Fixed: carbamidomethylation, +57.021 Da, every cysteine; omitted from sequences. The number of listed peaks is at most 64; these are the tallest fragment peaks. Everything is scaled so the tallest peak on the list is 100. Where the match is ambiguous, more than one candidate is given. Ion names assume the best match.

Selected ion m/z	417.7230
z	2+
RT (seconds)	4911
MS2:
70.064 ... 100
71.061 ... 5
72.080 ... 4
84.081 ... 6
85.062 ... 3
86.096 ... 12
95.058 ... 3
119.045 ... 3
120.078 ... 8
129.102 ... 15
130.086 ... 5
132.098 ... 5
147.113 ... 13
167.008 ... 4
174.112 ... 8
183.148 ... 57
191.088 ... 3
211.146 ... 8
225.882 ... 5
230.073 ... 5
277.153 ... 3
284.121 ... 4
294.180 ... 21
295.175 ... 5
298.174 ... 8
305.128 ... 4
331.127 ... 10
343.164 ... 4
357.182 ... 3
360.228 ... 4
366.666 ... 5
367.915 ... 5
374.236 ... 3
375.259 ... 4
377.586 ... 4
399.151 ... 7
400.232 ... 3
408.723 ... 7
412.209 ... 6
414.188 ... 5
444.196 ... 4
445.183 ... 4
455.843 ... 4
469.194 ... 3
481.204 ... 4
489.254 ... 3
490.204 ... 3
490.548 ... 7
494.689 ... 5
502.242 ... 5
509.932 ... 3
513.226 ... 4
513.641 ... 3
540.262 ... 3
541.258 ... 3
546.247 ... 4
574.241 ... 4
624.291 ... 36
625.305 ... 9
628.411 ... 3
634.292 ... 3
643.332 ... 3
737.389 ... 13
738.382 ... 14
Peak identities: y1 = 147.113; y2 = 294.180; y5 = 624.291; y6 = 737.389; b2 = 211.146; b3 = 298.174; b5 = 541.258; y1-H2O = 129.102; y1-NH3 = 130.086; y2-NH3 = 277.153; a2 = 183.148; precursor-H2O(2+) = 408.723; int(SNE) = 331.127; Imm-P = 70.064; Imm-K-NH3 = 84.081; Imm-L/I = 86.096
Assignment: PLSNEFK
Estimated confidence: probable
Other possibilities: n/a
PTMs: none
Monoisotopic mass: 833.4283 Da
Mass error: +3.7 ppm
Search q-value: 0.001
Protein: C4-dicarboxylate ABC transporter substrate-binding protein (imp, I3R8S8)
Protein positions: 71-77
Precursor neutral mass: 833.431 Da
Cleavage: one end was not made by the enzyme

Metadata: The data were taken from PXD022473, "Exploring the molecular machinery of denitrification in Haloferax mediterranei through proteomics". Sample: Haloferax mediterranei ATCC 33500. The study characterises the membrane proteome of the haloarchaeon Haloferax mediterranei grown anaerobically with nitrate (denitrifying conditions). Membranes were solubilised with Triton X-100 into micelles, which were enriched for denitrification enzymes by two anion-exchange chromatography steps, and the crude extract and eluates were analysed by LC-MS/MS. Conditions of this sample: strain: R-4 (ATCC 33500); material: membrane fraction (detergent micelles); genotype: wild type; treatment: anaerobic with 50 mM nitrate (denitrifying); time: 6 days anaerobic incubation; medium: 20% salt water with 0.5% yeast extract; extract: Triton X-100 solubilised membrane proteins; method: reversed-phase peptide LC, positive ESI QTOF, Auto MS/MS. Enzyme used for proteolysis: trypsin. The fragmentation method was CID.